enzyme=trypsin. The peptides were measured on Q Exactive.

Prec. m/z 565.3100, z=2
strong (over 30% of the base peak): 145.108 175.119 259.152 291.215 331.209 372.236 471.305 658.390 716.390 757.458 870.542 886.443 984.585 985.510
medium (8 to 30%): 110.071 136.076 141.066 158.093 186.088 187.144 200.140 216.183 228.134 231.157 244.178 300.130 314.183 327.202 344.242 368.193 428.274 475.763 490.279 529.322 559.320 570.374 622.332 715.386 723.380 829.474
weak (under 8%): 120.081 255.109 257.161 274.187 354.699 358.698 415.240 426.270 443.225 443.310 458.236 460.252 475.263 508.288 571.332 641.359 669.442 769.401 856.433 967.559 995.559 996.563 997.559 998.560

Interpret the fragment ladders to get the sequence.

Converting the precursor at m/z 565.3100 (2+) to neutral mass gives 1128.605 Da.

Beginning at water plus a proton (19.018), read the y ions from the C-terminus:
y1 175.119: +156.101 = R
y2 274.187: +99.068 = V
y4 475.263: +201.076 = a gap, perhaps N + S
y5 622.332: +147.069 = F
y6 723.380: +101.048 = T
y7 886.443: +163.063 = Y
Taking the last y ion from MH+ leaves 243.17 = V with the terminal +144.10

b ladder, starting at 1.007 for a proton, read from the N-terminus:
b1 244.178: +243.171 = V with the terminal +144.10
b3 508.288: +264.110 = a gap, perhaps T + Y
b5 769.401: +261.113 = a gap, perhaps F + N
b6 856.433: +87.032 = S
Gap from the last b ion to MH+ - H2O: 255.17 = a gap, perhaps R + V

Given the precursor mass, the b ion at 769.401 and the y ion at 475.263 break bonds that are 114.04 apart: N

It matches (+144.10)-VYTFNSVR, which is 1128.605 Da by calculation.

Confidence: 99%
Marked peaks: y1+ at 175.119; y2+ at 274.187; y4+ at 475.263; y5+ at 622.332; y6+ at 723.380; y7+ at 886.443; b1+ at 244.178; b3+ at 508.288; b5+ at 769.401; b6+ at 856.433; y1-NH3+ at 158.093; y2-NH3+ at 257.161; y4-NH3+ at 458.236; b3-H2O+ at 490.279; a1+ at 216.183; imm(F) at 120.081; imm(Y) at 136.076; whole tag at 145.108